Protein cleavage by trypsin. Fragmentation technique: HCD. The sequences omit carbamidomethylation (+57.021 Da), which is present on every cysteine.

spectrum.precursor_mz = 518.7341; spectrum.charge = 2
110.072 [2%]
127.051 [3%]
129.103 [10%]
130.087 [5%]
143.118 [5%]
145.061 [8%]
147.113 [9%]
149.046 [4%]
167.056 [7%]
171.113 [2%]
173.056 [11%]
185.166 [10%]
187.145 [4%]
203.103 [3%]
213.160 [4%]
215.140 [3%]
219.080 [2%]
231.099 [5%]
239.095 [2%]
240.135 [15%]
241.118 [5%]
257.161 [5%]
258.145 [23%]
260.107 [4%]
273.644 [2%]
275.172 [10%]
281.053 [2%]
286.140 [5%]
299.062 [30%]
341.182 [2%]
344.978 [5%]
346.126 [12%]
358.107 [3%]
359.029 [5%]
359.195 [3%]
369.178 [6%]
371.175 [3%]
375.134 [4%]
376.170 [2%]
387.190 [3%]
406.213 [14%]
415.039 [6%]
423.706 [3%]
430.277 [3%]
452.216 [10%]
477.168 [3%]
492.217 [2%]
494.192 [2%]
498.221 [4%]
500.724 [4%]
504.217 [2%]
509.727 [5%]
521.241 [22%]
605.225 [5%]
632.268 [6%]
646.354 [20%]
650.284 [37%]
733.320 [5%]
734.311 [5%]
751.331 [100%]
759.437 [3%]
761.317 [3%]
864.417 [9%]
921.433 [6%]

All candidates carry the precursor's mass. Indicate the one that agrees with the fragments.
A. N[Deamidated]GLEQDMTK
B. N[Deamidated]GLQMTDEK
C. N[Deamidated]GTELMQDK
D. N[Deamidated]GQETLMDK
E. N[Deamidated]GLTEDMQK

Final answer: E, N[Deamidated]GLTEDMQK.

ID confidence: 0.99
Peak identities: y6 at 751.331; y5 at 650.284; a3 at 258.145; y4 at 521.241; y3 at 406.213; int. TED at 346.126; b2 at 173.056; y1-H2O at 129.103; y2 at 275.172; y8-H2O++ at 452.216; y7 at 864.417; y1 at 147.113; a2 at 145.061; y5-H2O at 632.268; b4-H2O at 369.178; y8 at 921.433; b3 at 286.140; y2-H2O at 257.161; y6-H2O at 733.320; int. GL-CO at 143.118; y1-NH3 at 130.087; y6-NH3 at 734.311; p-H2O++ at 509.727; int. TE at 231.099; int. MQ at 260.107; b5-H2O at 498.221; int. LT-CO at 187.145; int. DMQ at 375.134; b4 at 387.190; int. LT at 215.140; int. TE-CO at 203.103; int. TEDM at 477.168; a4 at 359.195; y7-H2O++ at 423.706; int. GL at 171.113; y4-NH3 at 504.217; y6++ at 376.170